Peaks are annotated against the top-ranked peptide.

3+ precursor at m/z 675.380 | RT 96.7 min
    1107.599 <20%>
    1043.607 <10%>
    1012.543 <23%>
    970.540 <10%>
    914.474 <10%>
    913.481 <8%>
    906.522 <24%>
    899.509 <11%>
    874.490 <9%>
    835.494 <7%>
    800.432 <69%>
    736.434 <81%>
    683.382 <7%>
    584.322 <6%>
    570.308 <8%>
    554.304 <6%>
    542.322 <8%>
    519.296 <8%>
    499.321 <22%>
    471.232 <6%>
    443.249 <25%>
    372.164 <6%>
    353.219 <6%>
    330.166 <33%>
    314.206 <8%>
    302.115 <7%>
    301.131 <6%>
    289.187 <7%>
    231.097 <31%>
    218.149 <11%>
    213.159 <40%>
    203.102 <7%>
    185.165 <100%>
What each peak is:
m/z 218.149: y2+ +AK
m/z 289.187: y3+ +A
m/z 499.321: y5+ +PL
m/z 800.432: y8+ +PGM[+15.9949]
m/z 899.509: y9+ +V
m/z 970.540: y10+ +A
m/z 1107.599: y11+ +H
m/z 554.304: y11++
m/z 213.159: b2+ +VL
m/z 314.206: b3+ +T
m/z 443.249: b4+ +E
m/z 542.322: b5+ +V
m/z 736.434: y8-CH4SO+
m/z 185.165: a2+
m/z 203.102: int. TE-CO
m/z 231.097: int. TE
m/z 301.131: int. YH
m/z 302.115: int. PGM[+15.9949]
m/z 330.166: int. TEV
m/z 353.219: int. PLAA
m/z 372.164: int. YHA
m/z 471.232: int. VYHA
Likeliest peptide: VLTEVIVYHAVPGM[+15.9949]PLAAK - firm, 99%
Modified residues: oxidation on M14
Chemical formula: C94H154N22O25S
Monoisotopic mass: 2023.1176 Da
Matched intensity: 81%
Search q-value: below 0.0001
Source protein: FAS1 domain-containing protein (CHLRE_06g278170v5, A0A2K3DP33)
Residues: 119-137
Organism: Chlamydomonas reinhardtii
Stretches of unproven order: V1-L2, I6-Y8, P12-M14, P15-L16, A18-K19

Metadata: Biological source: Chlamydomonas reinhardtii. Digestion was done with trypsin. Spectra were acquired on Orbitrap Fusion.